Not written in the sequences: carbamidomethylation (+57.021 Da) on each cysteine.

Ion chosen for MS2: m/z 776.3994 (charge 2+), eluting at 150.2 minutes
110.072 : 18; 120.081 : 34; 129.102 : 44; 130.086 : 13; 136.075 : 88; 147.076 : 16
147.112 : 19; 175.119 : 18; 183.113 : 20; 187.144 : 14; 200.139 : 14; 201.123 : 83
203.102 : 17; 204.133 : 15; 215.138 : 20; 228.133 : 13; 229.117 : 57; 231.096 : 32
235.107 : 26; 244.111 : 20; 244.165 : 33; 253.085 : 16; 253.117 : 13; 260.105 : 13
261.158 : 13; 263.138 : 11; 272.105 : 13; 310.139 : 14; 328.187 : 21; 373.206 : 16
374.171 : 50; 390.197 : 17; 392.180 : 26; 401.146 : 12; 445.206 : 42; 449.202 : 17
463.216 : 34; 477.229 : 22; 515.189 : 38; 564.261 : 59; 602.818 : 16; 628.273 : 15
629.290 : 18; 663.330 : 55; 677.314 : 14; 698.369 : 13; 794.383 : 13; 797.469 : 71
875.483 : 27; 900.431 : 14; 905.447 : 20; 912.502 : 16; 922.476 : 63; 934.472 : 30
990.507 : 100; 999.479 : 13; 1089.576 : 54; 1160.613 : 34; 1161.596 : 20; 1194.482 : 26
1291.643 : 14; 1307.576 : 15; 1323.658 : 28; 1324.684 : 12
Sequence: EVYAVDVLVSSGEGK (confidence 99%)
PTMs: none | Monoisotopic mass: 1550.7828 Da | Precursor error: +0.9 ppm | Backbone bonds with an ion: 11 of 14 | Residues whose order the peaks leave open: E1-V2, V7-L8, G12-E13
Annotated peaks: 990.507 is y10, 136.075 is imm(Y), 201.123 is a2, 564.261 is y6, 229.117 is b2, 663.330 is y7, 1089.576 is y11, 374.171 is b3-H2O, 129.102 is y1-H2O, 445.206 is b4-H2O, 463.216 is b4, 1160.613 is y12, 875.483 is y9, 392.180 is b3, 235.107 is int YA, 477.229 is y5, 328.187 is int DVL, 147.112 is y1, 390.197 is y4, 449.202 is int YAVD, 204.133 is y2, 677.314 is b6, 130.086 is y1-NH3, 263.138 is int VY

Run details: Derived from Homo sapiens. Which fragmentation method? HCD.